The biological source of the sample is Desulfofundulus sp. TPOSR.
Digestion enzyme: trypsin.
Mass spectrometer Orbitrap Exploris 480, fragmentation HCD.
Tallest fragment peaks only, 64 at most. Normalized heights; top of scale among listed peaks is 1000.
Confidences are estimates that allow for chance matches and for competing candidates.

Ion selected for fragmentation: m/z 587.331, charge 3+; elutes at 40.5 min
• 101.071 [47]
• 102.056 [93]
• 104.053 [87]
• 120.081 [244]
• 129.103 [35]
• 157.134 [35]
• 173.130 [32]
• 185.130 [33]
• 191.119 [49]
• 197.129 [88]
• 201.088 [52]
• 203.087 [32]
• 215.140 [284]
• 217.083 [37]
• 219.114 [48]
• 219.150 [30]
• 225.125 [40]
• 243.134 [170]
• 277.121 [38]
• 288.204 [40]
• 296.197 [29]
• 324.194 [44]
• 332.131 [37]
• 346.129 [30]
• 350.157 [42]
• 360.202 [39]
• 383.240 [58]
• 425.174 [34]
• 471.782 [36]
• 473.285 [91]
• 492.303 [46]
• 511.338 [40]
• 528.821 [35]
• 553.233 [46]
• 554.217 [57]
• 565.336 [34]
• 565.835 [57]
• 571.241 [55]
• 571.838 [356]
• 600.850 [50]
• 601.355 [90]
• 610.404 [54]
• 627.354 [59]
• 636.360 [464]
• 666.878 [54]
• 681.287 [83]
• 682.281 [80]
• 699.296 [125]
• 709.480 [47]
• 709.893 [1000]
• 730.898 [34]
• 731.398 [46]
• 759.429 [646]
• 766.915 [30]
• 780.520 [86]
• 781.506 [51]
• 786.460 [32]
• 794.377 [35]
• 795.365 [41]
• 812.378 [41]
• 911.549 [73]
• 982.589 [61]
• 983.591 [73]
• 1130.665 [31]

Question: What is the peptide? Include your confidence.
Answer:
* ELVFESLREAIIQGR	0.99

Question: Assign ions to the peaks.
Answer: 360.202 -> y3 | 473.285 -> y4 | 471.782 -> y8²⁺ | 571.838 -> y10²⁺ | 636.360 -> y11²⁺ | 709.893 -> y12²⁺ | 759.429 -> y13²⁺ | 243.134 -> b2 | 627.354 -> y11-H2O²⁺ | 225.125 -> b2-H2O | 324.194 -> b3-H2O | 102.056 -> a1 | 215.140 -> a2 | 157.134 -> int AI-CO | 185.130 -> int AI | 201.088 -> int EA | 217.083 -> int ES | 277.121 -> int FE | 101.071 -> immonium Q | 120.081 -> immonium F
Apparently also in the isolation window: QPSEEQLAEMAFAMAVVKHVK (4+, m/z 586.55): 383.240 -> y3 | 511.338 -> y4 | 571.241 -> b5 | 610.404 -> y5 | 699.296 -> b6 | 709.480 -> y6 | 812.378 -> b7 | 911.549 -> y8 | 982.589 -> y9